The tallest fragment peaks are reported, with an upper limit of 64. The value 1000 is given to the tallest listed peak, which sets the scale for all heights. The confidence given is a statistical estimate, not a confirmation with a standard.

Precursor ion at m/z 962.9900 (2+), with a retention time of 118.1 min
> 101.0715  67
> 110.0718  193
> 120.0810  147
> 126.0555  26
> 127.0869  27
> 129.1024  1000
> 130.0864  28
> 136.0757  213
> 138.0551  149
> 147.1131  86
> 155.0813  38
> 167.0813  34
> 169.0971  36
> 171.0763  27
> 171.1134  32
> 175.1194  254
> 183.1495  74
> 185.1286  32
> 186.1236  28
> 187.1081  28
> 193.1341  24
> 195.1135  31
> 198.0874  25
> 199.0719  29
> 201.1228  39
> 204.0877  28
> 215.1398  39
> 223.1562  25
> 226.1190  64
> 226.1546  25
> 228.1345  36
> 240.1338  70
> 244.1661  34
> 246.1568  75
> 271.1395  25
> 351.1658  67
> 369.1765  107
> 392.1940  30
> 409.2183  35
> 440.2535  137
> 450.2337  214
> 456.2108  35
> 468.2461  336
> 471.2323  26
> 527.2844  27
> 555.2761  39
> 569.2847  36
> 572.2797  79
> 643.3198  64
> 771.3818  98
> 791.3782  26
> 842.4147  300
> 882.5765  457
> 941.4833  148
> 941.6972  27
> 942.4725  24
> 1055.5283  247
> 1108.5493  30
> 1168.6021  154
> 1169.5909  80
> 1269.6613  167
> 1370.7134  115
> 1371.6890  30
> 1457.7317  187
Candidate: [-17.0265]-QEKVSTTLNVAQAYYAR
Reliability: high, 99%
Mods: cyclisation to pyroglutamate on the N-terminus | Calculated mass: 1923.9690 Da | Protein match: Unconventional myosin-Ib (MYO1B, O43795) | Observed mass: 1923.965 Da
Fragment matches: y1 +R at 175.1194; y2 +A at 246.1568; y3 +Y at 409.2183; y4 +Y at 572.2797; y5 +A at 643.3198; y6 +Q at 771.3818; y7 +A at 842.4147; y8 +V at 941.4833; y9 +N at 1055.5283; y10 +L at 1168.6021; y11 +T at 1269.6613; y12 +T at 1370.7134; y13 +S at 1457.7317; b3 +[-17.0265]-QEK at 369.1765; b4 +V at 468.2461; b5 +S at 555.2761; y3-NH3 at 392.1940; b3-H2O at 351.1658; b4-H2O at 450.2337; b11-NH3^2 at 569.2847; a4 at 440.2535; a5 at 527.2844; VS-H2O internal at 169.0971; VA internal at 171.1134; VS internal at 187.1081; TL internal at 215.1398; LN internal at 228.1345; AQA internal at 271.1395; immonium Q at 101.0715; immonium Y at 136.0757

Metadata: Derived from Homo sapiens. Proteins were digested with trypsin. Ions fragmented via HCD.